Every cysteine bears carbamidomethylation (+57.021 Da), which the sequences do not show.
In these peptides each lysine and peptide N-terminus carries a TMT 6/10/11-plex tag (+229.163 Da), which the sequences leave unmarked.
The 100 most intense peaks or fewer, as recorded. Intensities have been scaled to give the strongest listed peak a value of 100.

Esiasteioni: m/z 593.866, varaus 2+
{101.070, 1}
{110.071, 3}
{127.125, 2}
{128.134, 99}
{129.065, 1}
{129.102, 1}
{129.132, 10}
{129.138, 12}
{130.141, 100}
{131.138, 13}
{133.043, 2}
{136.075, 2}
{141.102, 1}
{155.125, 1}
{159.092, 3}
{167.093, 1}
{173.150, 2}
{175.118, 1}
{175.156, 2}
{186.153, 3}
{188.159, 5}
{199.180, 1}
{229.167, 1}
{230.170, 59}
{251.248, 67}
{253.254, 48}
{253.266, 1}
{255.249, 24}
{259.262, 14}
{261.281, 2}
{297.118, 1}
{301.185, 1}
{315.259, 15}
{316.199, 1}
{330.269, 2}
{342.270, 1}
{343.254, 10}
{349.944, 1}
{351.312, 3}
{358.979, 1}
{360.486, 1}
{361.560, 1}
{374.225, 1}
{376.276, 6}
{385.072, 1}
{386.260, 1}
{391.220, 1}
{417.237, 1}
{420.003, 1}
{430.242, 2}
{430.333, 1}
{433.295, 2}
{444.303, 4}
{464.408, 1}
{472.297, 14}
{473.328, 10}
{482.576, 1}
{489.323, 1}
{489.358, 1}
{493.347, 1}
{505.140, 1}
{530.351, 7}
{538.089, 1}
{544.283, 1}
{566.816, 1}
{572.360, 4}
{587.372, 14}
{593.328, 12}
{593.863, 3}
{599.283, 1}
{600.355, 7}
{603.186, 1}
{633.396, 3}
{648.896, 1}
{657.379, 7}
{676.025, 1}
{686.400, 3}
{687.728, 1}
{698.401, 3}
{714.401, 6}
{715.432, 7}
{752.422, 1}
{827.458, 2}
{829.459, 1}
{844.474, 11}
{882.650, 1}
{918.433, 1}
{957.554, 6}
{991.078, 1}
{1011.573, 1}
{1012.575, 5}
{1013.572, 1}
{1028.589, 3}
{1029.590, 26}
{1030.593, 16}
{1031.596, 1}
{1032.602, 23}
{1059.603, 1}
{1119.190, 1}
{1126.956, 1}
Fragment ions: 101.070 [imm Q], 127.125 [tag reporter], 128.134 [tag reporter], 129.132 [tag reporter], 129.138 [tag reporter], 130.141 [tag reporter], 131.138 [tag reporter], 230.170 [tag ion], 315.259 [a1], 343.254 [b1], 376.276 [y1], 444.303 [a2], 472.297 [b2], 473.328 [y2], 530.351 [y3], 572.360 [a3], 587.372 [y4], 593.863 [parent++], 600.355 [b3], 657.379 [b4], 686.400 [a5], 698.401 [y5-NH3], 714.401 [b5], 715.432 [y5], 827.458 [y6-NH3], 844.474 [y6]
Candidate: IEQGGPK - almost certain, 99%
PTMs: only the fixed ones; Bond coverage: 6 of 6; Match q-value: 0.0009; Measured neutral mass: 1185.717 Da; Order taken from the database: none

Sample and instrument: The sample was obtained from Mytilus galloprovincialis. Experimental condition: run type: fraction series; material: hemocytes; tmt mix: 5 control and 5 Vibrio splendidus infected pools; fraction: high pH fraction 4. The sample was digested using trypsin. The data come from LTQ Orbitrap Elite.